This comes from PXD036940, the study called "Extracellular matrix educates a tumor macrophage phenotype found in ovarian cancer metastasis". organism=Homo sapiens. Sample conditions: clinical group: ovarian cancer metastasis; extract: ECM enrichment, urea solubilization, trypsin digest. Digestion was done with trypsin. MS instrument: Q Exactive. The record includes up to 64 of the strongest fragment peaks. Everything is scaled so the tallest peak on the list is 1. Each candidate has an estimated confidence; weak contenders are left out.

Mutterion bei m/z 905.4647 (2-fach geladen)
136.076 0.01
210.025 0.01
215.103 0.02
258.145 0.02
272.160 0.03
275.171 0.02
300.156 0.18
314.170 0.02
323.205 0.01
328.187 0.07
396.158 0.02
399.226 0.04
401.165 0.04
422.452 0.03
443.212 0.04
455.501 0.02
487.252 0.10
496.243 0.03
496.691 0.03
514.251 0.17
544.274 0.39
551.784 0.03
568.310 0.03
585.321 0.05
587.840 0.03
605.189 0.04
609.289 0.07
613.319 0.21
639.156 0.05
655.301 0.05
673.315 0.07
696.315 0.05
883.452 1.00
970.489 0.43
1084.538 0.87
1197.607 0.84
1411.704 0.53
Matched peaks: 883.452 y8+ | 1084.538 y10+ | 1197.607 y11+ | 1411.704 y13+ | 970.489 y9+ | 544.274 y5+ | 613.319 b6+ | 300.156 b3+ | 514.251 b5+ | 487.252 y4+ | 609.289 int PLEGPD | 673.315 y6+ | 328.187 int DIV | 585.321 a6+ | 655.301 y6-H2O+ | 399.226 b4+ | 443.212 int DIVD | 496.243 b5-H2O+ | 272.160 a3+ | 258.145 y2-NH3+ | 314.170 int VDV | 275.171 y2+ | 215.103 int VD
Candidate sequences:
1. ADIVDVLNSPLEGPDQK [high]
Elemental formula: C78H128N20O29 | Monoisotopic mass: 1808.9156 Da | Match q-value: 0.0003 | Residues whose order the peaks leave open: A1-I3, P10-L11, P14-D15, Q16-K17